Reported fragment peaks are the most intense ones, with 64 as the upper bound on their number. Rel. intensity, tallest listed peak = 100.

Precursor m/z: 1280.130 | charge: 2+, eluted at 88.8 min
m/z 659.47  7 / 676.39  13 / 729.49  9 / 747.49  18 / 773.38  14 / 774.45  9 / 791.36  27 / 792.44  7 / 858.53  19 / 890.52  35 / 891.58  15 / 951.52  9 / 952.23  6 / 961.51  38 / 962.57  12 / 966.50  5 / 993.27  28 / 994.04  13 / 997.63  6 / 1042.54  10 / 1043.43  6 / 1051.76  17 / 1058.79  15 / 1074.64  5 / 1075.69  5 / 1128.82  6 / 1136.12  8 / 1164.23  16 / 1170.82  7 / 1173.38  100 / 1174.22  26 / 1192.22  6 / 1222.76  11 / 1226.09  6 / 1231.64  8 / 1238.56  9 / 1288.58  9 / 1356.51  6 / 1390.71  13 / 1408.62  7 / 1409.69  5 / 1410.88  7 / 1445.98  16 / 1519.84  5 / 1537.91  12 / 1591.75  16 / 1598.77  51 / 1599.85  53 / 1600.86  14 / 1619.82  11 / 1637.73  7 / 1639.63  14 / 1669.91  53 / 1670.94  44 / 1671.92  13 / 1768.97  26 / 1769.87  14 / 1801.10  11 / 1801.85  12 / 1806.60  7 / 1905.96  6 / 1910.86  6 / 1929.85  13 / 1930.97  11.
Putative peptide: [+27.9949]-SVPPSASHVAPTETFTYEWTVPK
Reliability: 0.55
Next best: S[+27.9949]VPPSASHVAPTETFTYEWTVPK (0.30)
Too few site-determining ions to place the modification firmly.
Source protein: Ceruloplasmin (CP, P00450) | Protein positions: 501-523 | Taxon: Homo sapiens | Precursor neutral mass: 2558.245 Da
Fragment matches (top candidate): 1173.38 (y21++) | 1599.85 (y13 isotope) | 1669.91 (y14) | 1598.77 (y13) | 1670.94 (y14 isotope) | 961.51 (b10) | 890.52 (b9) | 791.36 (b8) | 1768.97 (y15) | 1164.23 (y21-H2O++) | 1058.79 (b19++ or b11) | 891.58 (b9 isotope) | 1769.87 (y15 isotope) | 773.38 (b8-H2O) | 1929.85 (b18) | 962.57 (b10 isotope) | 1930.97 (b18 isotope) | 1619.82 (b16-H2O) | 1222.76 (y22++) | 1288.58 (b13) | 1637.73 (b16) | 1170.82 (y9) | 792.44 (b8 isotope) | 1905.96 (y16) | 1519.84 (b15-NH3)

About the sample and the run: Sample organism: Homo sapiens. Experimental condition: material: blood plasma, immunodepleted of 14 abundant proteins. Cleaved with trypsin. Instrument and fragmentation method: LTQ Orbitrap Elite, CID. Low-resolution MS/MS; allow 0.5 m/z on fragment masses.